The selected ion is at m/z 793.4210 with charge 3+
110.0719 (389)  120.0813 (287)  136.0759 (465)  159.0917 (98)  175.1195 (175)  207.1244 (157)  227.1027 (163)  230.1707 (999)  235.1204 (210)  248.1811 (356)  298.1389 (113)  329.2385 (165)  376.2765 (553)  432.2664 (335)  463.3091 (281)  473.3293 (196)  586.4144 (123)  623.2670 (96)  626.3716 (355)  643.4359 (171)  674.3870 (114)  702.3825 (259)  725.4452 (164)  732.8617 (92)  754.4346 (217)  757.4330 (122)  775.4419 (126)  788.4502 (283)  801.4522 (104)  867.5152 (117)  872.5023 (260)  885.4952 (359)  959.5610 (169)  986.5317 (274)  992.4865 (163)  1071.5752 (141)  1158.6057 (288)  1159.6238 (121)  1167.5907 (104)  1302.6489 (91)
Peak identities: 175.12 -> y1; 788.45 -> y6; 885.50 -> y7; 1071.58 -> y8; 1158.61 -> y9; 329.24 -> b1; 702.38 -> b5; 801.45 -> b6; 986.53 -> b8; 674.39 -> a5; 110.07 -> imm. H; 159.09 -> imm. W; 230.17 -> intact tag
Top hit: [+229.1629]-VVGGC[+57.0215]VANPHSWPWQVSLR
Conf.: 0.99
Chemical formula: C105[13C]4H165N30[15N]O27S
Monoisotopic mass: 2377.2316 Da
Mass error: +4.0 ppm
Intensity explained: 39%
Protein: Plasminogen (PLG, A0ABI7ZLQ3)
Organism: Felis catus
Probably co-isolated: [+229.1629]-TTPPQLDSDGTYFVYSK[+229.1629] (3+), giving 376.28 -> y1; 432.27 -> b2; 463.31 -> y2; 626.37 -> b4; 725.45 -> y4; 754.43 -> b5; 867.52 -> b6

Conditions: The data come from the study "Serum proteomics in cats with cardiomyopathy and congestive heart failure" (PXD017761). Organism(s): Felis catus. The sample: material: serum. Protein digestion was performed with trypsin. The instrument in this experiment was Q Exactive.